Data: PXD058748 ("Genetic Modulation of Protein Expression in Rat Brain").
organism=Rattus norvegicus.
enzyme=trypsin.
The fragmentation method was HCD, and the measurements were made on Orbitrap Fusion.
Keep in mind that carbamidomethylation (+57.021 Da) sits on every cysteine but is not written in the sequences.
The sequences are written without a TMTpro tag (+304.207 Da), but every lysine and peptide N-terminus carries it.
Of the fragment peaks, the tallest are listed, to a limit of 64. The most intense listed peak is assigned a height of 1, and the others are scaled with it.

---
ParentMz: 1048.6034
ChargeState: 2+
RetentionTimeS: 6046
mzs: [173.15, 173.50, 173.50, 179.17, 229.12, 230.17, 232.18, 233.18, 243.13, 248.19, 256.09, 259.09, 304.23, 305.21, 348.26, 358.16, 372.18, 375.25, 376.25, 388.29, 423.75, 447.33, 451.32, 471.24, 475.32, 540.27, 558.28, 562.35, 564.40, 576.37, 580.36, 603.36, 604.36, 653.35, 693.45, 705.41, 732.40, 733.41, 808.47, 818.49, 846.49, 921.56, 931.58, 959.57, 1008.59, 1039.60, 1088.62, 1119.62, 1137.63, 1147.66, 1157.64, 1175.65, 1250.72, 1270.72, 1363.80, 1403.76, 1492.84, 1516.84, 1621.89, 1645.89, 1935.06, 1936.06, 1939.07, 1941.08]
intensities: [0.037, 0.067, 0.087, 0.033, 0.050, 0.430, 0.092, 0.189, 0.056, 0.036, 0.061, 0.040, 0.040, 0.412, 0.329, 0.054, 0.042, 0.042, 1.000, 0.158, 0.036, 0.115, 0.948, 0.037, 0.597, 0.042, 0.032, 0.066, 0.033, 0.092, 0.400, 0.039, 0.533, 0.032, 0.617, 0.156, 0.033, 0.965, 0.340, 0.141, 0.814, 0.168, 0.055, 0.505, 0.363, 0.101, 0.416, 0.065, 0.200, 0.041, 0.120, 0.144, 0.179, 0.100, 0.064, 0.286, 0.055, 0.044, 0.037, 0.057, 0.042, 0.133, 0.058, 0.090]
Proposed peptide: AVEELLESLDLEK
Reliability: 99%
Other contenders: none in contention
Modifications: only the fixed ones
Monoisotopic mass: 2095.1909 Da
Intensity explained: 85%
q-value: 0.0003
From protein: Unconventional myosin-XVIIIa (Myo18a, D3ZFD0)
Protein's organism: Rattus norvegicus
Fragment ions:
229.12: int(VE)
243.13: int(EL)
259.09: int(EE)
305.21: intact tag
348.26: a1
358.16: int(VEE)
372.18: int(EEL)
376.25: b1
447.33: a2
451.32: y1
471.24: int(VEEL)
475.32: b2
562.35: y2-H2O
576.37: a3
580.36: y2
604.36: b3
693.45: y3
705.41: a4
733.41: b4
808.47: y4
818.49: a5
846.49: b5
921.56: y5
931.58: a6
959.57: b6
1008.59: y6
1039.60: precursor-H2O 2+
1088.62: b7
1119.62: y7-H2O
1137.63: y7
1147.66: a8
1157.64: b8-H2O
1175.65: b8
1250.72: y8
1270.72: b9-H2O
1363.80: y9
1403.76: b10
1492.84: y10
1516.84: b11
1621.89: y11
1645.89: b12